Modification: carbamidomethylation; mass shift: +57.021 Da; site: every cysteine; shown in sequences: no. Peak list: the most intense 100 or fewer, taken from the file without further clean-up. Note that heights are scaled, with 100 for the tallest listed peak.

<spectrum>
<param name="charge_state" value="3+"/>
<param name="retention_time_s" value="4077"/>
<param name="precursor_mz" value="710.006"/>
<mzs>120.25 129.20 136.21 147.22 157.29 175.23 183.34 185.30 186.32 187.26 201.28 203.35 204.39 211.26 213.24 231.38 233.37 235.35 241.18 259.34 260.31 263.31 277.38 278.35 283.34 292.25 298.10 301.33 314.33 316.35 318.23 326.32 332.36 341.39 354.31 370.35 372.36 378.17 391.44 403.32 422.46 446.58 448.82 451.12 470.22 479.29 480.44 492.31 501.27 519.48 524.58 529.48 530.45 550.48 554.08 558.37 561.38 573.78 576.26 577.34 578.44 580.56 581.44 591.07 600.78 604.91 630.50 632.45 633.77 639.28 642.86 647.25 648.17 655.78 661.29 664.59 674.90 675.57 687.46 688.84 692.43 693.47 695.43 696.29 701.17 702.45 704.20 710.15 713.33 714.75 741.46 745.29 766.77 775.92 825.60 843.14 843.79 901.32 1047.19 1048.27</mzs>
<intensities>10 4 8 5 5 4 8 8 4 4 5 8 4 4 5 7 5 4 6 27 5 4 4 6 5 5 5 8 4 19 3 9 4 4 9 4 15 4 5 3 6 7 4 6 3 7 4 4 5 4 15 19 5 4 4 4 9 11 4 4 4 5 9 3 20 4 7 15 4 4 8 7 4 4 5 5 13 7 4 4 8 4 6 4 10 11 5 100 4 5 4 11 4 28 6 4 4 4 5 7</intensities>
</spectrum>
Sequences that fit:
1. SDIYVCMISYAHN[Deamidated]VAAQGK, 0.40
2. SDIYVCMISYAHNVAAQGK selected as M+1, 0.35
What each peak is (best match):
136.21 → imm(Y)
147.22 → y1
175.23 → a2
185.30 → b2-H2O
203.35 → b2
316.35 → b3
332.36 → y3
354.31 → y10(3+)
403.32 → y4
479.29 → b4
573.78 → y6 or y11(2+)
578.44 → b5
630.50 → y12(2+)
775.92 → y14(2+)

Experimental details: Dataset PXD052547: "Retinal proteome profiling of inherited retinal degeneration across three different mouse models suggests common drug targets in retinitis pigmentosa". Source organism: Mus musculus. The sample: material: retina; genotype: RhoP23H/WT heterozygous; health: retinitis pigmentosa model (autosomal dominant). Digestion: trypsin. Instrument used: Orbitrap Fusion Lumos. Fragmentation used: HCD. Expect fragment mass errors of up to 0.5 m/z.